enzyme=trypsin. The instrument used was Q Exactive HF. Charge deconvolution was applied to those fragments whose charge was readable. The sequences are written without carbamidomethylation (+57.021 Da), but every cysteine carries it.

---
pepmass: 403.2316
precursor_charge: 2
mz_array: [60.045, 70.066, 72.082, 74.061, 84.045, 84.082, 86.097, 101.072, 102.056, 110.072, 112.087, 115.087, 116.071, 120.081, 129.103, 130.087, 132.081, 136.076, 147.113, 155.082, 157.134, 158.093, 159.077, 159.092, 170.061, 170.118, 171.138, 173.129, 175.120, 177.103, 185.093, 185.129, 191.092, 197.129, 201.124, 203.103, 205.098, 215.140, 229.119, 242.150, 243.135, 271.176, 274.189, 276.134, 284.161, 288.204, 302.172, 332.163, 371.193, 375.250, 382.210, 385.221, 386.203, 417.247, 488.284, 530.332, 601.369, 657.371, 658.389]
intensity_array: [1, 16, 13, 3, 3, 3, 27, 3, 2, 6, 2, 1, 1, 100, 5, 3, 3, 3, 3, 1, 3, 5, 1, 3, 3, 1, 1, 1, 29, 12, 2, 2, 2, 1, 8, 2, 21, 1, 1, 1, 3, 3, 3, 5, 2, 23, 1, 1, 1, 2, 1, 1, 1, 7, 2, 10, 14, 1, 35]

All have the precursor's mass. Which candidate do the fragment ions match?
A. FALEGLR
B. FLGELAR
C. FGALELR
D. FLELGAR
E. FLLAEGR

C fits best. b and y ions that find a matching peak: 3 for A, 3 for B, 8 for C, 2 for D and 2 for E.

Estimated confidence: secure
Assigned peaks: 175.120 [y1] | 288.204 [y2] | 417.247 [y3] | 530.332 [y4] | 601.369 [y5] | 658.389 [y6] | 205.098 [b2] | 276.134 [b3] | 158.093 [y1-NH3] | 271.176 [y2-NH3] | 177.103 [a2] | 157.134 [int(AL-CO)] | 185.129 [int(AL)] | 215.140 [int(LE-CO)] | 242.150 [int(GAL)] | 243.135 [int(LE)] | 371.193 [int(GALE)] | 84.045 [Imm-E-H2O] | 86.097 [Imm-L/I] | 102.056 [Imm-E] | 112.087 [Imm-R-NH3] | 120.081 [Imm-F]